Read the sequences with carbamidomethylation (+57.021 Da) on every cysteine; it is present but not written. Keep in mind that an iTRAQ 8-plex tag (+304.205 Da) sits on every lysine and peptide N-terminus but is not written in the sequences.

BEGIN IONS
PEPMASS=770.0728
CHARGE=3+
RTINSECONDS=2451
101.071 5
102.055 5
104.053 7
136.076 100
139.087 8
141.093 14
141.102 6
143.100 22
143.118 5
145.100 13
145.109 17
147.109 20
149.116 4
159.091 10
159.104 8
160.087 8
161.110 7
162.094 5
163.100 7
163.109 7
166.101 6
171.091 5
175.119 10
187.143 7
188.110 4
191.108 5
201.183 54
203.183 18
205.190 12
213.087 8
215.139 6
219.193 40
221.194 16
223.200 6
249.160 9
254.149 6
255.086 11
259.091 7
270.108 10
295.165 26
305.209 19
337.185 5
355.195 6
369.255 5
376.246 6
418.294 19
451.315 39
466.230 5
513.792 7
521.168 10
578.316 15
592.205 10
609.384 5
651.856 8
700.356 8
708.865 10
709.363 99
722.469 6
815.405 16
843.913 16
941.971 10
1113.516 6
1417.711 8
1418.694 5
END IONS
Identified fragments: 295.165 -> y2 +YL, 369.255 -> b1(2+) +K, 513.792 -> b3(2+) +CE, 578.316 -> b4(2+) +E, 651.856 -> b5(2+) +F, 1417.711 -> b6 +D, 709.363 -> b6(2+), 815.405 -> b8(2+) +PD, 843.913 -> b9(2+) +G, 700.356 -> b6-H2O(2+), 941.971 -> b11-H2O(2+), 270.108 -> internal-PDG, 102.055 -> immonium E, 136.076 -> immonium Y, 305.209 -> cleaved tag
Candidate: KCEEFDPDGITIYL
Confidence: 0.99
PTMs: only the fixed ones
Formula: C90[13C]14H162N22[15N]2O32S
Calculated monoisotopic mass: 2307.1918 Da
Precursor mass error: +2.1 ppm
Intensity explained: 40%
Order taken from the database: C2-E3, P7-D8, I10-I12, Y13-L14

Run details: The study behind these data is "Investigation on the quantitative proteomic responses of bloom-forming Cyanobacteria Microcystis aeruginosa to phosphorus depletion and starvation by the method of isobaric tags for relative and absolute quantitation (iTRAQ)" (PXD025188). The specimen is from Microcystis aeruginosa. Experimental condition: strain: FACHB-905; material: cells; medium: BG-11 with varied phosphorus; time: 7 days; mixed conditions: phosphorus 5.4 mg/L (2 replicates), 0.054 mg/L (3 replicates), 0 mg/L (3 replicates); fraction: SCX fraction 5. Digestion: trypsin. The mass spectrometer used was Q Exactive HF, with HCD as the fragmentation method.